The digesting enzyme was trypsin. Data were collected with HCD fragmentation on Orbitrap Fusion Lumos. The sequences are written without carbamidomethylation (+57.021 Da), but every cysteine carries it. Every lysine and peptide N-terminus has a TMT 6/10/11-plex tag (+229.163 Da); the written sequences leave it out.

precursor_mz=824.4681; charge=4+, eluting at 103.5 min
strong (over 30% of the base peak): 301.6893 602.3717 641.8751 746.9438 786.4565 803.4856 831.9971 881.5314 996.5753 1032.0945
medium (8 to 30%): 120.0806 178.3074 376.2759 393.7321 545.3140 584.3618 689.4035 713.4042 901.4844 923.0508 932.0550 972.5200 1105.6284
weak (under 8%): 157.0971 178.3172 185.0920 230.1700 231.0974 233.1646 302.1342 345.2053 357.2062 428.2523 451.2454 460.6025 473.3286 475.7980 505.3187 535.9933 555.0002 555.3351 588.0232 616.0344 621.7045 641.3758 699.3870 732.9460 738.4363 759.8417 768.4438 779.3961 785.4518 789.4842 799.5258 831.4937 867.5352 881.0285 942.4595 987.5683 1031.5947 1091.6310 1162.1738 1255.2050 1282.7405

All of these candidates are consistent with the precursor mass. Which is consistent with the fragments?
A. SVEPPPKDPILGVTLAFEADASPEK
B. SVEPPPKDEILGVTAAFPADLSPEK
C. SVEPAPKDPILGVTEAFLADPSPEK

Best fit: C
Count the b and y ions that match: 7 for A, 10 for B and 26 for C.

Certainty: almost certain
Fragment ions: 120.0806 (imm(F)), 157.0971 (GV internal), 185.0920 (PS internal), 230.1700 (intact tag), 231.0974 (TE internal), 301.6893 (y3²⁺), 302.1342 (TEA internal), 345.2053 (y4²⁺), 376.2759 (y1), 393.7321 (y5²⁺), 451.2454 (y6²⁺), 505.3187 (y2), 545.3140 (b3), 584.3618 (b7²⁺), 602.3717 (y3), 641.8751 (b8²⁺), 689.4035 (y4), 713.4042 (b5), 738.4363 (b10-NH3²⁺), 746.9438 (b10²⁺), 768.4438 (y5-H2O), 786.4565 (y5), 803.4856 (b11²⁺), 831.9971 (b12²⁺), 881.5314 (b13²⁺), 901.4844 (y6), 923.0508 (b14-H2O²⁺), 932.0550 (b14²⁺), 972.5200 (y7), 987.5683 (b15-H2O²⁺), 996.5753 (b15²⁺), 1032.0945 (b16²⁺), 1105.6284 (b17²⁺), 1162.1738 (b18²⁺), 1255.2050 (b20²⁺), 1282.7405 (b8)